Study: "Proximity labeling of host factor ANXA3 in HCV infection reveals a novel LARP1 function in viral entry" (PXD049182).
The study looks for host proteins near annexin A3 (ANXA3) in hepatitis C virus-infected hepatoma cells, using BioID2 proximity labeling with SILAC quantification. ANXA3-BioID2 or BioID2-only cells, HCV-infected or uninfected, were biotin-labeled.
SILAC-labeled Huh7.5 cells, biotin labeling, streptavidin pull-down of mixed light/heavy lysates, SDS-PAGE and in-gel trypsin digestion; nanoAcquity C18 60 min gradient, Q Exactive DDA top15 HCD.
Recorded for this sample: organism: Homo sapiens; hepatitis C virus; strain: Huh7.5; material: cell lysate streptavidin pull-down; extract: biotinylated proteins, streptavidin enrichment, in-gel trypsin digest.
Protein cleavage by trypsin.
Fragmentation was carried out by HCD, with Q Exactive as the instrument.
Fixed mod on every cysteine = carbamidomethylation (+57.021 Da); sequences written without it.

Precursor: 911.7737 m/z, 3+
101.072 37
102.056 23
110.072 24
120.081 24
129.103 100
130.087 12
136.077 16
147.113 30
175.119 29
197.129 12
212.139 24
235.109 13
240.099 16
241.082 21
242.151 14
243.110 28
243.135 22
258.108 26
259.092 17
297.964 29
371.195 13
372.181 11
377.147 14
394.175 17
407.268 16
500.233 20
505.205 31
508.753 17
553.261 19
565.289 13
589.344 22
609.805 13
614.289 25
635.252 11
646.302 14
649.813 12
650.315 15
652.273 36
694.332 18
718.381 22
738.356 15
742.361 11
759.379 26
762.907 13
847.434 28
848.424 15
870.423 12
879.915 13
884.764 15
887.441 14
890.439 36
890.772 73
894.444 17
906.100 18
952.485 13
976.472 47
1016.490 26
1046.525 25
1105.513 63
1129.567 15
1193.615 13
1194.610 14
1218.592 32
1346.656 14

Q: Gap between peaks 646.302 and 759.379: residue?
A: The interval measures 113.077 and matches leucine or isoleucine (L/I), residue mass 113.084.

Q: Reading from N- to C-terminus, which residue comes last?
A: Lysine (K)

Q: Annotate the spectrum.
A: {"147.113": "y_1 +K", "589.344": "y_5", "718.381": "y_6 +E", "847.434": "y_7 +E", "976.472": "y_8 +E", "1105.513": "y_9 +E", "553.261": "y_9++", "1218.592": "y_10 +L", "609.805": "y_10++", "1346.656": "y_11 +Q", "738.356": "y_12++ +E", "646.302": "b_5", "759.379": "b_6 +I", "887.441": "b_7 +Q", "1016.490": "b_8 +E", "508.753": "b_8++", "1129.567": "b_9 +L", "565.289": "b_9++", "694.332": "b_11++ +EE", "129.103": "y_1-H2O", "130.087": "y_1-NH3", "212.139": "b_2-CH4SO", "742.361": "b_6-NH3", "371.195": "b_6-H2O++", "870.423": "b_7-NH3", "952.485": "b_8-CH4SO", "500.233": "b_8-NH3++", "1194.610": "b_10-CH4SO", "890.439": "p-CH4SO+++", "906.100": "p-NH3+++", "101.072": "Q immonium", "102.056": "E immonium", "890.772": "p-CH4SO+++ isotope"}

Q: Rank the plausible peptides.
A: KM(+15.99)QQNIQELEEQLEEEESARQK - 0.99

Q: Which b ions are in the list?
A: b5, b6, b7, b8, b9 and b11.

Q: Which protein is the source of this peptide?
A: Myosin-9 (MYH9, P35579, Homo sapiens), residues 940 to 961.

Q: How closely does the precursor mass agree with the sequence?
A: Theoretical m/z = 911.7714, thus error = +2.5 ppm.